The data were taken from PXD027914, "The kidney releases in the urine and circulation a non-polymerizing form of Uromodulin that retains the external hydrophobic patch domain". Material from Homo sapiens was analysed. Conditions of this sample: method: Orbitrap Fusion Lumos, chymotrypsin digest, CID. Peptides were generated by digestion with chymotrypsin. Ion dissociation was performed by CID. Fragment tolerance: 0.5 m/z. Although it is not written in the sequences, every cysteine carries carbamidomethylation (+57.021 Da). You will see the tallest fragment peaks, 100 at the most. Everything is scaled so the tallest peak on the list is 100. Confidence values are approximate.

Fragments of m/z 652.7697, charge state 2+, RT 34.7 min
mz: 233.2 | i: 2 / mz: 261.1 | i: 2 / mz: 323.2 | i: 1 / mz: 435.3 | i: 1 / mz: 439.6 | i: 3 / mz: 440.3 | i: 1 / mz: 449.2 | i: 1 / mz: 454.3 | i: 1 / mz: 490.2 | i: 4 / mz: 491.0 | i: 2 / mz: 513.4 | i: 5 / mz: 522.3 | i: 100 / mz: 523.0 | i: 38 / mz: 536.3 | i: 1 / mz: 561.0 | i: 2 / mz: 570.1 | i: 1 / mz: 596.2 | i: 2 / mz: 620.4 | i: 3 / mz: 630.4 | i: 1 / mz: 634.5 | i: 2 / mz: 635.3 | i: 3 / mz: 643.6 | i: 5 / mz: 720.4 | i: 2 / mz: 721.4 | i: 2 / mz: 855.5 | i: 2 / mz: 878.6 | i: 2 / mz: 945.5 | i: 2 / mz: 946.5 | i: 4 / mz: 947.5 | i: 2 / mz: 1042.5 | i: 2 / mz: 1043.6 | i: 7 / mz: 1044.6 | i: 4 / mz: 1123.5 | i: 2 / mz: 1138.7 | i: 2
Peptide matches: unidentified
Precursor neutral mass: 1303.525 Da